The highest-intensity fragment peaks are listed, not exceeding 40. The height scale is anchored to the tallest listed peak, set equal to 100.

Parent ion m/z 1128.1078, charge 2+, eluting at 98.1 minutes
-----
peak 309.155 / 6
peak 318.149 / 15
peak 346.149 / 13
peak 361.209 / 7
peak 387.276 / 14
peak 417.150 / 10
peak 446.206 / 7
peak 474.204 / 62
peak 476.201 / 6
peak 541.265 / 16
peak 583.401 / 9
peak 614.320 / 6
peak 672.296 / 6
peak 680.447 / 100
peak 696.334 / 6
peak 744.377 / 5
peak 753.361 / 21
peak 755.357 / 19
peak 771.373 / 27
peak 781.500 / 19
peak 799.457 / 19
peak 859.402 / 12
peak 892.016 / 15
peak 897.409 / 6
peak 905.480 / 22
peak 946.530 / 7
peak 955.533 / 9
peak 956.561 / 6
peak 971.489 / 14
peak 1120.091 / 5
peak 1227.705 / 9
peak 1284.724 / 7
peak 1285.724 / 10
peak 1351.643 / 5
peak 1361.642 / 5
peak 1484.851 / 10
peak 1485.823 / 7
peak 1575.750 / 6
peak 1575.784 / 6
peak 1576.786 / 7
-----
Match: (fo)-MSVQPTVSLGGFEITPPVVLR, probability 0.85; or other, probability 0.15
Formula: C102H167N25O30S | Calculated mass: 2254.2031 Da | Mass error: -0.9 ppm | Share of listed intensity explained: 67% | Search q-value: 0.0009 | Protein: Nucleophosmin (NPM1, P06748) | Taxon: Homo sapiens | Precursor neutral mass: 2254.201 Da | Residues whose order the peaks leave open: M1-V3, P5-T6, S8-L9, G11-E13, P17-V18, V19-R21
Fragment matches: 318.149 [a3+]; 346.149 [b3+]; 387.276 [y3+]; 446.206 [a4+]; 474.204 [b4+]; 583.401 [y5+]; 672.296 [b6+]; 680.447 [y6+]; 753.361 [b7-H2O+]; 771.373 [b7+]; 781.500 [y7+]; 946.530 [y18-H2O++]; 955.533 [y18++]; 971.489 [b9+]; 1227.705 [y11+]; 1284.724 [y12+]; 1285.724 [y12+ iso1]; 1361.642 [b13+]; 1484.851 [y14+]; 1575.784 [b15+]; 1576.786 [b15+ iso1]

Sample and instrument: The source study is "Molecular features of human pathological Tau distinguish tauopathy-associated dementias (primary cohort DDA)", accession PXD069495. organism=Homo sapiens. Proteins were cut into peptides with trypsin. The instrument in this experiment was timsTOF Pro.